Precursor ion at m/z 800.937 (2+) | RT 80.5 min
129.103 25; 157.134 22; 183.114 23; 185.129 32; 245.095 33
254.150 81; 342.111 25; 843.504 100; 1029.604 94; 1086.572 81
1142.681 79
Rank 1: M(ox)PDVLSVGLGGGTIIR, 0.90
Modifications: oxidation on M1
Calculated mass: 1599.8654 Da
Explained intensity: 56%
Backbone bonds with an ion: 4 of 15
Observed mass: 1599.859 Da
Assignments: 843.504 -> y9, 1029.604 -> y11 +SV, 1142.681 -> y12 +L, 245.095 -> b2 +M(ox)P, 342.111 -> b3-H2O

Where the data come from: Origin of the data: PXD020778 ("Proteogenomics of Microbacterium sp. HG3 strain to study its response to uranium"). Sampled organism(s): Microbacterium sp. Sample conditions: strain: HG3. The sample was digested using trypsin. Acquisition instrument: Q Exactive HF.